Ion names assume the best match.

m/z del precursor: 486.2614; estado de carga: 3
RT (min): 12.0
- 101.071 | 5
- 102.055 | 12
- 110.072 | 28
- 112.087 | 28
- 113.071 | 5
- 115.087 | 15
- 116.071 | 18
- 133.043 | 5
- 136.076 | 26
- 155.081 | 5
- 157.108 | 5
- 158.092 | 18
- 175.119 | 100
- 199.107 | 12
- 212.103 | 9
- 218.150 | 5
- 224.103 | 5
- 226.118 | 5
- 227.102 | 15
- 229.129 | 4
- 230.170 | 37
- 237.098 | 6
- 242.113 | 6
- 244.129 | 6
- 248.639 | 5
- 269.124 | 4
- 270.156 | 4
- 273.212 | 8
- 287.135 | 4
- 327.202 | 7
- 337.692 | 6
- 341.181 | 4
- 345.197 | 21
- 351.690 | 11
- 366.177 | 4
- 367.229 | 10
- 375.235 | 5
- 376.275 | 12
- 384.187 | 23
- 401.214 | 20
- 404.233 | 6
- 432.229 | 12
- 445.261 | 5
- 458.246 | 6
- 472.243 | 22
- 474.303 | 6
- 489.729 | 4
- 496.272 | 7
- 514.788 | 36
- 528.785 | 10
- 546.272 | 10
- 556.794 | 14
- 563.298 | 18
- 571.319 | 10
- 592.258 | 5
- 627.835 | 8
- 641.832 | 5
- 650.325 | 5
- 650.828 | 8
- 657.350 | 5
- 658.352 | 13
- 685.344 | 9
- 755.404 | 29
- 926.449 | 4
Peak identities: 102.055 [imm E], 112.087 [imm R-NH3], 157.108 [y1-H2O], 158.092 [y1-NH3], 175.119 [y1], 199.107 [PE-CO internal], 224.103 [PSG-H2O internal], 227.102 [PE internal], 230.170 [whole tag], 242.113 [PSG internal], 287.135 [y2-NH3], 345.197 [b1], 351.690 [b4 2+], 384.187 [y3-NH3], 401.214 [y3], 404.233 [a2], 432.229 [b2], 472.243 [b7 2+], 528.785 [b8 2+], 546.272 [b3], 556.794 [y10 2+], 571.319 [y5], 641.832 [b10 2+], 658.352 [y6], 685.344 [b4-NH3], 755.404 [y7], 926.449 [b7-NH3]
Assignment: (tmt)-DSNRPSGIPER, probability 0.99
PTMs: a TMT 6/10/11-plex tag on the N-terminus
Chemical formula: C57[13C]4H102N19[15N]O21
Calculated mass: 1455.7633 Da
Error: -0.6 ppm
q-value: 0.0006
Measured neutral mass: 1455.762 Da
Order not shown by the fragments: P9-E10

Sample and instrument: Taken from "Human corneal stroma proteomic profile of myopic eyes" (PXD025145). Organism(s): Homo sapiens. Sample details: run type: fraction series; material: corneal stroma tissue (surgical lenticule); clinical group: myopia; tmt channels: low myopia (3 pools) and high myopia (3 pools); fraction: fraction 2. Enzyme used for proteolysis: trypsin. MS2 spectra: HCD, acquired on Q Exactive.